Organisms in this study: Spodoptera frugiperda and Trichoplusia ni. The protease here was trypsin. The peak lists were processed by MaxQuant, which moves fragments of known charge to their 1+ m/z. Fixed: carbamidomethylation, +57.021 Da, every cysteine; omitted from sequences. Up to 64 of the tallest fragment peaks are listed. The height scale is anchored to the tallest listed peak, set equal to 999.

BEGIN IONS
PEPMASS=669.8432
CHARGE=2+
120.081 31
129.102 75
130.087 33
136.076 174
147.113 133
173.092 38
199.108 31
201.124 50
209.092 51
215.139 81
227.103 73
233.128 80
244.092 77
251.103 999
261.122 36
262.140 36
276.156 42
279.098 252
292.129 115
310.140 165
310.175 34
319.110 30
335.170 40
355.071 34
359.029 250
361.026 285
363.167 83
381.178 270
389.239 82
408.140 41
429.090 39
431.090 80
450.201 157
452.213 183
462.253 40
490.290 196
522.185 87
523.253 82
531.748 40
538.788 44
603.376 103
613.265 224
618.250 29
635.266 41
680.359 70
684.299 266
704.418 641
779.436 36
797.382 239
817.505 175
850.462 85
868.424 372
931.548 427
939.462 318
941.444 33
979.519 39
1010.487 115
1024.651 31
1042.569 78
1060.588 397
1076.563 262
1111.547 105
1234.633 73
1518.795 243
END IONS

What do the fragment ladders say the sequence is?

The precursor ion (m/z 669.8432, charge 2+) has a neutral mass of 1337.672 Da.

We read the y series from the C-terminus, starting from water plus a proton (19.018):
y1 147.113: +128.095 = K
y2 276.156: +129.043 = E
y3 389.239: +113.083 = L/I
y4 490.290: +101.051 = T
y5 603.376: +113.086 = L/I
y6 704.418: +101.042 = T
y7 817.505: +113.087 = L/I
y8 931.548: +114.043 = N
y9 1060.588: +129.040 = E
Beyond the last y ion, up to the whole peptide (MH+): 278.09 = perhaps D + Y, or F + M, or M + M(+15.99) (order unknown)

b ions in order from the N-terminus, measured from a proton (1.007):
b2 279.098: +278.091 = perhaps D + Y, or F + M, or M + M(+15.99) (order unknown)
b3 408.140: +129.042 = E
b4 522.185: +114.045 = N
b5 635.266: +113.081 = L/I

The steps fix [278.091]ENLTLTLEK, where a mass stands for residues that they leave open. Leu and Ile weigh the same, so both are written L.

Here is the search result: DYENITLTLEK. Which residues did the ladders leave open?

278.091 = DY (calculated 278.090)
Peptide mass: 1337.671 Da (calculated).

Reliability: very high
Assigned peaks: 129.102 is y1-H2O, 130.087 is y1-NH3, 136.076 is Imm-Y, 147.113 is y1, 215.139 is internal IT, 244.092 is internal EN, 251.103 is a2, 276.156 is y2, 279.098 is b2, 389.239 is y3, 408.140 is b3, 490.290 is y4, 522.185 is b4, 603.376 is y5, 618.250 is b5-NH3, 635.266 is b5, 704.418 is y6, 817.505 is y7, 931.548 is y8, 1042.569 is y9-H2O, 1060.588 is y9